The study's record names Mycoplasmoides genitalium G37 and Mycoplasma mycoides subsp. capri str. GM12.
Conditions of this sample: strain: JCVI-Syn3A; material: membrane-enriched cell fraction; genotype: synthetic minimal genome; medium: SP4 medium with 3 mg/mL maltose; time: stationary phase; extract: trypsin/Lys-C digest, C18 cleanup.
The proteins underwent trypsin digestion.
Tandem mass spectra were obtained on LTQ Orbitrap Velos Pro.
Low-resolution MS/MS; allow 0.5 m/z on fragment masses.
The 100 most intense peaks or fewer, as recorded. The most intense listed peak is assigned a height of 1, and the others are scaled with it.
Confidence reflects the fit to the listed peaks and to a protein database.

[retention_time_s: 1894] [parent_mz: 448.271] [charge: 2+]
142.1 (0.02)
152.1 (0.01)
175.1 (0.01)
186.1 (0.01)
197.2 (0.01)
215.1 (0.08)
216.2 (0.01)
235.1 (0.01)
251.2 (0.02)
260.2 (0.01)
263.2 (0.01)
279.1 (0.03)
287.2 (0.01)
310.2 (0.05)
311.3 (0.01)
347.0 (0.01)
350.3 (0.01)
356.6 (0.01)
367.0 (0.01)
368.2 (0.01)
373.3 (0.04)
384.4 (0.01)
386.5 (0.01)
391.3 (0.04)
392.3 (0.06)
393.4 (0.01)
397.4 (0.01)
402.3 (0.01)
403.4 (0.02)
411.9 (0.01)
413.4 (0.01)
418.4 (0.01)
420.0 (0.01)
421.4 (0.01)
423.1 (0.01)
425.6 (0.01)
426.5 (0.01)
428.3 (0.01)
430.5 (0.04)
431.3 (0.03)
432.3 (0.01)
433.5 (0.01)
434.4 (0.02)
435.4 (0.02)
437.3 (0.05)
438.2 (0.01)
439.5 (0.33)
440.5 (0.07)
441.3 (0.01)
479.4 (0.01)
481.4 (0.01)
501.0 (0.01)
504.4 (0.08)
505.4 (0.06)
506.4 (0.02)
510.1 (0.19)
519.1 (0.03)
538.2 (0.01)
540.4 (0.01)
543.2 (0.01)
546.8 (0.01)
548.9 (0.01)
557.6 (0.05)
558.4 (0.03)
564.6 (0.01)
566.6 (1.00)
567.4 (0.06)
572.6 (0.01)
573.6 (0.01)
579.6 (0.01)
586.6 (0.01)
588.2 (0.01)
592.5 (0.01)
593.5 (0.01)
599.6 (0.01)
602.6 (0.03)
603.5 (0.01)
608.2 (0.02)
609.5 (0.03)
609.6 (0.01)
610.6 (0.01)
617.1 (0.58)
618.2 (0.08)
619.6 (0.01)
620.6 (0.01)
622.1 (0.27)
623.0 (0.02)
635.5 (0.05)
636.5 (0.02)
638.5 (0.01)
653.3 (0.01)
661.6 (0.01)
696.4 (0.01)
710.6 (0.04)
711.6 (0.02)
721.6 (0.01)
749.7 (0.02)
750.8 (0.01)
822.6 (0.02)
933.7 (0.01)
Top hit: ANTVIHIK
Est. probability: 98%
Mods: none
Chemical formula: C40H70N12O11
Intensity explained: 15%
Backbone bonds with an ion: 3 of 7
Peptide ends: one end was not made by the enzyme
Fragment ions: y(4) at 510.1 | y(5) at 609.5 | y(6) at 710.6 | precursor-H2O++ at 439.5 | y(6) 13C at 711.6